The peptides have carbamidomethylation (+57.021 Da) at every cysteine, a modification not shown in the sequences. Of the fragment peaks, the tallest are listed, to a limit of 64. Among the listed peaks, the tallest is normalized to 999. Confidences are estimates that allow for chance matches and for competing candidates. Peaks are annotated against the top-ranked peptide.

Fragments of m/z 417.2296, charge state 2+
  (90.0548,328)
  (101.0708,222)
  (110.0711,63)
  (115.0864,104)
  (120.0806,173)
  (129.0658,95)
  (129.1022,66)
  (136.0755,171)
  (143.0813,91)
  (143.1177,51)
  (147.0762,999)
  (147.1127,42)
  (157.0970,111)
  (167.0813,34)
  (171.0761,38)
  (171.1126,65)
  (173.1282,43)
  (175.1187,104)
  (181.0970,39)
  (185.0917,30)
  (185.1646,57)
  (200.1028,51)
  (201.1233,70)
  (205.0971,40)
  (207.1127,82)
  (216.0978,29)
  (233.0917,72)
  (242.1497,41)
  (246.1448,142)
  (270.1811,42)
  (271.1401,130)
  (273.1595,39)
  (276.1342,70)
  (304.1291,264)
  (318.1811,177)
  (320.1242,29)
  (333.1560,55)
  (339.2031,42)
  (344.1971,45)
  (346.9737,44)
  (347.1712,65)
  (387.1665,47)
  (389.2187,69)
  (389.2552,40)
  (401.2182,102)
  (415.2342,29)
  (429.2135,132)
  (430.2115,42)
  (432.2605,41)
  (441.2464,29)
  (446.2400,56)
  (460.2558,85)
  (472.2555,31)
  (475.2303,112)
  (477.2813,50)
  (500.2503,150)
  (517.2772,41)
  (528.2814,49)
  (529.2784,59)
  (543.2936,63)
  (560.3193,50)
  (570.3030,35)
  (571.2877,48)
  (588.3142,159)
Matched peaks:
y2	147.0762
y1	90.0548
Q immonium	101.0708
int FGL	318.1811
F immonium	120.0806
b6	588.3142
y3	246.1448
b3	271.1401
b5	475.2303
a2	115.0864
y2-18	129.0658
b2	143.0813
int AQF	347.1712
int QFGL	446.2400
int QFG	333.1560
a6	560.3193
b6-17	571.2877
int GLV	270.1811
b6-18	570.3030
Candidate sequences:
1. AAQFGLVGA [99%]
Modifications: none; Formula: C38H60N10O11; Calculated monoisotopic mass: 832.4443 Da; Intensity explained: 52%; Organism: Homo sapiens; Measured neutral mass: 832.445 Da; Order not fixed by the main ion series: F4-G5

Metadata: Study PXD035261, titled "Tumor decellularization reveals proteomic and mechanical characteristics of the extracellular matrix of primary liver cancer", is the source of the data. organism=Homo sapiens. Protease: trypsin. MS instrument: Orbitrap Fusion Lumos | fragmentation: HCD.